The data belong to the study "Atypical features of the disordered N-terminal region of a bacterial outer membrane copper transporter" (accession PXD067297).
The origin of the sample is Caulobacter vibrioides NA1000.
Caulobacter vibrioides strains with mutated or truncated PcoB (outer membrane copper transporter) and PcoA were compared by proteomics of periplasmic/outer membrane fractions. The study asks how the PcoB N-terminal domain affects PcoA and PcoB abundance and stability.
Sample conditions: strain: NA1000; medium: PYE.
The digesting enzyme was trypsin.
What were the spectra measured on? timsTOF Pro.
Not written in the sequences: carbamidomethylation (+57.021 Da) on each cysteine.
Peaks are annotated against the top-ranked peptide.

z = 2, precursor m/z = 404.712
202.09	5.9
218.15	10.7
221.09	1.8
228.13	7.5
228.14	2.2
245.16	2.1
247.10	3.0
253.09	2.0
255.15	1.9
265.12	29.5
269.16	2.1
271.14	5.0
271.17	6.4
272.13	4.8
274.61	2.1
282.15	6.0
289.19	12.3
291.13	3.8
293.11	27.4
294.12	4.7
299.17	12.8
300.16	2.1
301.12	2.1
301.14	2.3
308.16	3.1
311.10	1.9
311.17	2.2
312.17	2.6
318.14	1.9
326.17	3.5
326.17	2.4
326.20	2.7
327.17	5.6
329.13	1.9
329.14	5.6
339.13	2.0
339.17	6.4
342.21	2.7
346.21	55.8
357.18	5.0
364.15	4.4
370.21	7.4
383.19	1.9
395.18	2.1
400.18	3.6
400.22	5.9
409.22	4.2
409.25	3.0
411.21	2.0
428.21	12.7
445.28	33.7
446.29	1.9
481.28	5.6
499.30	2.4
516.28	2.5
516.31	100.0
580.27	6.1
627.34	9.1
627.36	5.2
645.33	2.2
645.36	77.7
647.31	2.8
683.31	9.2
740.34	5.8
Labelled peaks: 218.15 is y2; 289.19 is y3; 346.21 is y4; 445.28 is y5; 516.31 is y6; 645.36 is y7; 293.11 is b2; 364.15 is b3; 271.17 is y3-H2O; 627.34 is y7-H2O; 265.12 is a2; 228.13 is AVG internal; 299.17 is AVGA internal; 357.18 is EAVG internal
Possible sequences: {"YEAVGAAK": "99%"}
Modified residues: none; Formula: C36H57N9O12; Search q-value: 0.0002; From protein: Polyribonucleotide nucleotidyltransferase (pnp, B8GWZ0); Location: 266-273; Taxon: Caulobacter vibrioides; Measured neutral mass: 807.409 Da; Residues whose order the peaks leave open: A7-K8